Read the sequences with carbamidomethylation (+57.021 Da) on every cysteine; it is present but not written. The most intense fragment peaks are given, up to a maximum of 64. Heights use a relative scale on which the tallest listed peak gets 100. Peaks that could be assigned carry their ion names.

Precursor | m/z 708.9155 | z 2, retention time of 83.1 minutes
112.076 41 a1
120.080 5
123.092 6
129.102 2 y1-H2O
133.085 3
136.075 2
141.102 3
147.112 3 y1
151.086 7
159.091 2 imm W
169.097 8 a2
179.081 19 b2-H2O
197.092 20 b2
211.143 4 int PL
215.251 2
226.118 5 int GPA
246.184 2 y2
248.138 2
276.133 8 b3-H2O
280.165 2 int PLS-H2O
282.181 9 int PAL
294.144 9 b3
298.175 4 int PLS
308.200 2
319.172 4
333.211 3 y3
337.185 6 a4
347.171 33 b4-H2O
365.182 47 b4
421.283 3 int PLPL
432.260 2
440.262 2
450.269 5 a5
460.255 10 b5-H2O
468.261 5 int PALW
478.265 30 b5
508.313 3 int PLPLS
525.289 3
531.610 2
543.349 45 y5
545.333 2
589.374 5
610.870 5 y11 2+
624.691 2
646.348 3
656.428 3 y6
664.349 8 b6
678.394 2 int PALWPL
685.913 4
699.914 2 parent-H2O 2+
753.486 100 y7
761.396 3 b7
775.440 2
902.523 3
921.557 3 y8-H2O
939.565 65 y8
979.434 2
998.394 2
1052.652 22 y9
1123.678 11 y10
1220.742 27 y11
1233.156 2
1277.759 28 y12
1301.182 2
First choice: [+42.0106]-PGPALWPLPLSVK
Conf.: 0.99
Other possibilities: none in contention
Modified residues: acetylation on the N-terminus
Formula: C70H109N15O16
Theoretical neutral mass: 1415.8177 Da
Explained intensity: 89%
Bond coverage: 11 of 12
Observed mass: 1415.816 Da

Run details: Sample species: Homo sapiens. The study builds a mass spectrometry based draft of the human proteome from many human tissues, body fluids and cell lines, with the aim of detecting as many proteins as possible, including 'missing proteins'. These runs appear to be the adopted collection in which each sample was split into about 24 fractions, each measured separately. Frag. method: HCD.